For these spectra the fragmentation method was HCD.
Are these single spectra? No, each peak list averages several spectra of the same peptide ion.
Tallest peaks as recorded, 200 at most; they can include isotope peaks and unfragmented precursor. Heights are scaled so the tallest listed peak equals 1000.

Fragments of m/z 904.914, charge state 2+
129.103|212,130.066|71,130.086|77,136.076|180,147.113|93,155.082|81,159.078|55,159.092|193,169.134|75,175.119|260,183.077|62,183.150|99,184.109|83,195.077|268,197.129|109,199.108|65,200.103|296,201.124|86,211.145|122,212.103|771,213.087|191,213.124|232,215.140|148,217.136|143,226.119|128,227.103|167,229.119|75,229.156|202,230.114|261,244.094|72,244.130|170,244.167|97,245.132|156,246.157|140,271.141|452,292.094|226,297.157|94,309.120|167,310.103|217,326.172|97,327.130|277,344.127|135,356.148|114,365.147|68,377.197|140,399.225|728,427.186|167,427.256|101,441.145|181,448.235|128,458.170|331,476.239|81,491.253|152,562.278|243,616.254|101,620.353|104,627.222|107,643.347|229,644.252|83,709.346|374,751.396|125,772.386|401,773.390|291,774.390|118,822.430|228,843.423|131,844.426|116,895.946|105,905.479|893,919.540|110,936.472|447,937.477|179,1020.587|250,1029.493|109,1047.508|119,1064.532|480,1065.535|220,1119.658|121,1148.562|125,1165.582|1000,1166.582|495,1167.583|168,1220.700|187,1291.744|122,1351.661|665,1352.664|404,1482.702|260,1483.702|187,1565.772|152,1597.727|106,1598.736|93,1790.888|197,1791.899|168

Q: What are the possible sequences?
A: NPDMWTQNLFNAMAR - high

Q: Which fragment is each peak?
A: 1165.582 = y10, 212.103 = b2, 1351.661 = y11, 1166.582 = y10 isotope, 1064.532 = y9, 936.472 = y8, 1352.664 = y11 isotope, 709.346 = y6, 458.170 = b4, 327.130 = b3, 195.077 = b2-NH3, 230.114 = int(TQ), 175.119 = y1, 1482.702 = y12, 562.278 = y5, 822.430 = y7, 1065.535 = y9 isotope, 310.103 = b3-NH3, 159.092 = Imm-W, 213.087 = int(PD), 1483.702 = y12 isotope, 441.145 = b4-NH3, 937.477 = y8 isotope, 1167.583 = y10 2nd isotope, 309.120 = b3-H2O, 246.157 = y2, 377.197 = y3, 344.127 = int(PDM), 448.235 = y4, 1148.562 = y10-NH3, 1047.508 = y9-NH3, 627.222 = b5-NH3, 1597.727 = y13, 616.254 = a5, 1598.736 = y13 isotope, 184.109 = a2, 644.252 = b5

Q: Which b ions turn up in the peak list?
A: b2, b3, b4 and b5.

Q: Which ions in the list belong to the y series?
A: y1, y2, y3, y4, y5, y6, y7, y8, y9, y10, y11, y12 and y13.

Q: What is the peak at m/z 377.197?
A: m/z 377.197 is identified as y3, representing the last 3 residues (MAR), charge 1+.

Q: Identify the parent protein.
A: tRNA 5-methylaminomethyl-2-thiouridine biosynthesis bifunctional protein MnmC (mnmC, P77182), residues 185 to 199.